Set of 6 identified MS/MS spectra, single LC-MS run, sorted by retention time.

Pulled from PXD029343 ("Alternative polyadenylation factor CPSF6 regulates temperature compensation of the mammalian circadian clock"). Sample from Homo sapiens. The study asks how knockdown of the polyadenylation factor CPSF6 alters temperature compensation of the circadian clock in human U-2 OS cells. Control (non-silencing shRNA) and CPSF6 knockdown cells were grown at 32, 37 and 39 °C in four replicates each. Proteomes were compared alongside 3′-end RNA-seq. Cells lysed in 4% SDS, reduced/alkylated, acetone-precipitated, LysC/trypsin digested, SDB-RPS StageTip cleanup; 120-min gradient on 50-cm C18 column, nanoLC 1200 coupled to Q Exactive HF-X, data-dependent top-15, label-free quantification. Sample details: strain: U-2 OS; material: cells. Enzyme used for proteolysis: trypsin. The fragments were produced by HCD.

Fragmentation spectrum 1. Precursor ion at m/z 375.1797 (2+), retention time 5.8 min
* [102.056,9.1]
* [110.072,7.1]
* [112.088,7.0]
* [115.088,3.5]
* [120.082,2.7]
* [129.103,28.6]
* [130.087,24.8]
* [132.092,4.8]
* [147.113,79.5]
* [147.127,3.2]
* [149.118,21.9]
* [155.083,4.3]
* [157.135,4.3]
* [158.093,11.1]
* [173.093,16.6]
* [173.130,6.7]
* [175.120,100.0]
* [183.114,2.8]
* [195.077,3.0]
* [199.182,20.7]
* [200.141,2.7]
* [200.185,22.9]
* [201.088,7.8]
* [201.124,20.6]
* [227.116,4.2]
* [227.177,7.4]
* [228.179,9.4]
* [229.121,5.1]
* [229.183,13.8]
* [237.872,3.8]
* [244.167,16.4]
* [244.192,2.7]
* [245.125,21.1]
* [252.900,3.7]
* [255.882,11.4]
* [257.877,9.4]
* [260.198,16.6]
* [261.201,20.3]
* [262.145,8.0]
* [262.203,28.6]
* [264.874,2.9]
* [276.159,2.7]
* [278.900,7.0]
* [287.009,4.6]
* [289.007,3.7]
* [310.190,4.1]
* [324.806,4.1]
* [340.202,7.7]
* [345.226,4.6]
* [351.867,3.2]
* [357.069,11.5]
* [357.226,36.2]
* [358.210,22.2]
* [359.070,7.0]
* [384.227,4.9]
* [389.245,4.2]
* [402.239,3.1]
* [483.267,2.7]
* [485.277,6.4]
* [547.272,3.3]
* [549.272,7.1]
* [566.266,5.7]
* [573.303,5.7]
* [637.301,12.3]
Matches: {"AEM(+15.99)GTPK": "95%"}
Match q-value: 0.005 | Species: Homo sapiens
Identified fragments:
m/z 102.056: imm E
m/z 129.103: y1-H2O
m/z 130.087: y1-NH3
m/z 147.113: y1
m/z 173.093: a2
m/z 201.088: b2
m/z 244.167: y2
m/z 384.227: y4-H2O
m/z 402.239: y4
m/z 485.277: y5-CH4SO
m/z 549.272: y5

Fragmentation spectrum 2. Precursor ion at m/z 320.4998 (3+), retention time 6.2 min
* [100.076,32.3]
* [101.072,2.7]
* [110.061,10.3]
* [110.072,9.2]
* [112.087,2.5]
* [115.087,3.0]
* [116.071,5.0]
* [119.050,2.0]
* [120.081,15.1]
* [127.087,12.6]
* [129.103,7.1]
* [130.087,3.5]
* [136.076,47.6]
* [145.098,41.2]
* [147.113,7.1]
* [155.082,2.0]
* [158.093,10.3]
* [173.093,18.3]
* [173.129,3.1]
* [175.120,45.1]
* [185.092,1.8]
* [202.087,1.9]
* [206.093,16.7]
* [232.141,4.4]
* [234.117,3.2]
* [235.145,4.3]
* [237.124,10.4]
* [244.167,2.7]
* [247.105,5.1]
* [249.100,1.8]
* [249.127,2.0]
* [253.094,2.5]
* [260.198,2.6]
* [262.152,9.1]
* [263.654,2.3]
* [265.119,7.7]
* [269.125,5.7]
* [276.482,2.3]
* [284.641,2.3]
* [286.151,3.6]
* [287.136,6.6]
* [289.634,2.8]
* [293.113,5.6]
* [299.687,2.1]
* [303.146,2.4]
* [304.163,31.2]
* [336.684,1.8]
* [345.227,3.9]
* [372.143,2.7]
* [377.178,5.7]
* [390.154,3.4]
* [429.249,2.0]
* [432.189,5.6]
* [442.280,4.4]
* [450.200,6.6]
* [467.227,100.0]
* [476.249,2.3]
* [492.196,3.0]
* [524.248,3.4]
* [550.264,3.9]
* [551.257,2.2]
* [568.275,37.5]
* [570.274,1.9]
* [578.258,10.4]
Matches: {"DHHQPLGR": "90%"}
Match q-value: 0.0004 | Species: Homo sapiens
Identified fragments:
m/z 101.072: imm Q
m/z 110.072: imm H
m/z 112.087: imm R-NH3
m/z 158.093: y1-NH3
m/z 175.120: y1
m/z 232.141: y2
m/z 253.094: b2
m/z 345.227: y3
m/z 372.143: b3-H2O
m/z 390.154: b3
m/z 442.280: y4

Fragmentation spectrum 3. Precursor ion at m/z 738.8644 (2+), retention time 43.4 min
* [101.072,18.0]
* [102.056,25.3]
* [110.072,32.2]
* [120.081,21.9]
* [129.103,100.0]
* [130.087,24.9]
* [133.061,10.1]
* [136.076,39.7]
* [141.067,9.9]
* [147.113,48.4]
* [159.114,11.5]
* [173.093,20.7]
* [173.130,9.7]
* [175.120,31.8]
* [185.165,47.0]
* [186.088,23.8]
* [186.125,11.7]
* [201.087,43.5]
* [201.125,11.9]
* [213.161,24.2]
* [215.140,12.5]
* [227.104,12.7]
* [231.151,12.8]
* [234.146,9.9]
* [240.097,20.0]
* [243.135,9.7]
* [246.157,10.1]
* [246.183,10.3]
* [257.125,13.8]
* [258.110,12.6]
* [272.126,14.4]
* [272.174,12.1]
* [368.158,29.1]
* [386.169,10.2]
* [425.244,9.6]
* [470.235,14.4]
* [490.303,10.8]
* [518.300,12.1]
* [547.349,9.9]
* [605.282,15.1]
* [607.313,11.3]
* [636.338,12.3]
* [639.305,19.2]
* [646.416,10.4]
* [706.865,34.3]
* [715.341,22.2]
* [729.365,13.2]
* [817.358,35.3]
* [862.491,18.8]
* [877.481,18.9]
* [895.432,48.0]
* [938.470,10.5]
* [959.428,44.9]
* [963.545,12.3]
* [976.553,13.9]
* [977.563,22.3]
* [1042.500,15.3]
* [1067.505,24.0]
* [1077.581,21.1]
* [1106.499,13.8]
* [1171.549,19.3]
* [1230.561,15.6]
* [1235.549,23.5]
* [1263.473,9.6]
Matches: {"KIEFPM(+15.99)PNEEAR": "90%"}
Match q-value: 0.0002 | Species: Homo sapiens
Identified fragments:
m/z 102.056: imm E
m/z 120.081: imm F
m/z 175.120: y1
m/z 246.157: y2
m/z 490.303: a4
m/z 518.300: b4
m/z 706.865: p-CH4SO++
m/z 715.341: y6
m/z 895.432: y8-CH4SO
m/z 959.428: y8
m/z 1042.500: y9-CH4SO
m/z 1106.499: y9
m/z 1171.549: y10-CH4SO
m/z 1235.549: y10

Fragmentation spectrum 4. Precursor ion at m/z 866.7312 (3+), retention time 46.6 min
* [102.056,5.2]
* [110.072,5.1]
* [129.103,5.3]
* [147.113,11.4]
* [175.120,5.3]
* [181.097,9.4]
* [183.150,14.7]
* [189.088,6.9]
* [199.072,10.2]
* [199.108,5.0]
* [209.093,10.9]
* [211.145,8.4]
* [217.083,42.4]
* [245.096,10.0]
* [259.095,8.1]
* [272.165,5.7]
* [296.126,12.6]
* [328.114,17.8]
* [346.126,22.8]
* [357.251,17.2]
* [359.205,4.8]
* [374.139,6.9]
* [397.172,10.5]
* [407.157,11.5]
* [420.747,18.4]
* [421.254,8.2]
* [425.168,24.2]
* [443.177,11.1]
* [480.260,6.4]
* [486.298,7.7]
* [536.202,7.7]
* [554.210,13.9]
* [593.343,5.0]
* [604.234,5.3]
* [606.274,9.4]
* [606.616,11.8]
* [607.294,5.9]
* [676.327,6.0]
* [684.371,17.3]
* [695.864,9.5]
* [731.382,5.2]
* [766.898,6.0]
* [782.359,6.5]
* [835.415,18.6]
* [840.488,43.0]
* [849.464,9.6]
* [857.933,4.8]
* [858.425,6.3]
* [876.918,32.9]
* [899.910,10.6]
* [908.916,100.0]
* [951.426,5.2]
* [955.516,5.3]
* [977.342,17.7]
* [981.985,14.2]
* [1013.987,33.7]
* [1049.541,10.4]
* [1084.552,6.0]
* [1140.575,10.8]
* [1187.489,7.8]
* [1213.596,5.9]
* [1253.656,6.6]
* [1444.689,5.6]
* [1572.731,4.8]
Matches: {"EPSEEPLPM(+15.99)ETEEEDPKEEPIK": "99%"}
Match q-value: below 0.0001 | Species: Homo sapiens
Identified fragments:
m/z 102.056: a1
m/z 129.103: y1-H2O
m/z 147.113: y1
m/z 183.150: int PL-CO
m/z 189.088: int SE-CO
m/z 199.072: int SE-H2O
m/z 199.108: a2
m/z 209.093: b2-H2O
m/z 211.145: int PL
m/z 217.083: int SE
m/z 245.096: int PM(+15.99)
m/z 259.095: int EE
m/z 296.126: b3-H2O
m/z 328.114: int SEE-H2O
m/z 346.126: int SEE
m/z 357.251: y3
m/z 374.139: int PM(+15.99)E
m/z 420.747: y7++
m/z 425.168: b4-H2O
m/z 443.177: b4
m/z 486.298: y4
m/z 554.210: b5-H2O
m/z 604.234: int PM(+15.99)ETE
m/z 607.294: y10++
m/z 782.359: b7
m/z 840.488: y7
m/z 876.918: y15-CH4SO++
m/z 899.910: y15-H2O++
m/z 908.916: y15++
m/z 955.516: y8
m/z 981.985: y17-CH4SO++
m/z 1013.987: y17++
m/z 1084.552: y9
m/z 1213.596: y10
m/z 1572.731: y13

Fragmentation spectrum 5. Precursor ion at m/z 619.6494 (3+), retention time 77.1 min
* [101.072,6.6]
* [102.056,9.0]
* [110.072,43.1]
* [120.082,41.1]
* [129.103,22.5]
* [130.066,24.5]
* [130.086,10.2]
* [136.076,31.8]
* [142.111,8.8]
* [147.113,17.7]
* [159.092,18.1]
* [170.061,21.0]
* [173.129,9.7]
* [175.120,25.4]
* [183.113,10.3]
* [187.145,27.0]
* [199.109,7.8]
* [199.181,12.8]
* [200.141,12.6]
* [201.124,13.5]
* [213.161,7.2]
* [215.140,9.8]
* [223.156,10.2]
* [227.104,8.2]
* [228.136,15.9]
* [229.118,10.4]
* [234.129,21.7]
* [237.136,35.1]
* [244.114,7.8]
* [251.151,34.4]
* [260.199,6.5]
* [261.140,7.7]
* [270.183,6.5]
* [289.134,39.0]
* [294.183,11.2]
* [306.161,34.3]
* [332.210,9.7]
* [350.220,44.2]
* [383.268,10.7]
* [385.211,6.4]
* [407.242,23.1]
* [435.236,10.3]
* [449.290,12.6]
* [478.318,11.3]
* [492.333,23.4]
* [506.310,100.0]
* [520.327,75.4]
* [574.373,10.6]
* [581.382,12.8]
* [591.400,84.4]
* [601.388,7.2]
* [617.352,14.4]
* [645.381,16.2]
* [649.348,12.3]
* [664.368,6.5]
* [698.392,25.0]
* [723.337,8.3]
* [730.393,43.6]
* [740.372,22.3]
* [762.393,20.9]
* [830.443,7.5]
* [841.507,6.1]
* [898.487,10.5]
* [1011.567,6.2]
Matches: {"WFPEGPTHM(+15.99)LPLLM(+15.99)R": "90%"}
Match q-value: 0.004 | Species: Homo sapiens
Identified fragments:
m/z 102.056: imm E
m/z 110.072: imm H
m/z 120.082: imm F
m/z 159.092: imm W
m/z 175.120: y1
m/z 306.161: a2
m/z 435.236: y3
m/z 581.382: y5-CH4SO
m/z 645.381: y5
m/z 649.348: y11++
m/z 730.393: y13-CH4SO++
m/z 762.393: y13++
m/z 841.507: y7-CH4SO

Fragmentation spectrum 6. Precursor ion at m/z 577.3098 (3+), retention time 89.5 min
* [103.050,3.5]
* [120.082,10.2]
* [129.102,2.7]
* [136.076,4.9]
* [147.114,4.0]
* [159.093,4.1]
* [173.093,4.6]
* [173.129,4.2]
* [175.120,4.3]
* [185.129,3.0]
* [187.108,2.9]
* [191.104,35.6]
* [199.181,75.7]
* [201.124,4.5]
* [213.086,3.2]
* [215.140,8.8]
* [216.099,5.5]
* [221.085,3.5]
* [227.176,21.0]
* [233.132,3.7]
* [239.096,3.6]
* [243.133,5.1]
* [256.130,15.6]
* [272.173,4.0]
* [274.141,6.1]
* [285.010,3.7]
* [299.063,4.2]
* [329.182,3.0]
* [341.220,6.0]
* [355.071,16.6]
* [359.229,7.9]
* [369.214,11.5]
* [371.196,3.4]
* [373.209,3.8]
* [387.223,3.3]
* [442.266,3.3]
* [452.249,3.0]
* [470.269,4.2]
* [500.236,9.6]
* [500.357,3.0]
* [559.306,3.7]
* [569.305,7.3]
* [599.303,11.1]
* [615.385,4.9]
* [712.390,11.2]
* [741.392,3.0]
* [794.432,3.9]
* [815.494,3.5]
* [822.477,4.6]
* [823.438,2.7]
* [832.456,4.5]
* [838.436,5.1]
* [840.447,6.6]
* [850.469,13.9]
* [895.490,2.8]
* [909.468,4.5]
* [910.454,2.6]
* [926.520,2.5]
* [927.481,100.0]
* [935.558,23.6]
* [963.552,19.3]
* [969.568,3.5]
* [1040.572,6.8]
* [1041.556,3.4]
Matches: {"IELEEM(+15.99)GPSLDLVLR": "90%"}
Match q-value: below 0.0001 | Species: Homo sapiens
Identified fragments:
m/z 175.120: y1
m/z 215.140: a2
m/z 243.133: b2
m/z 500.357: y4
m/z 615.385: y5
m/z 815.494: y7
m/z 969.568: y9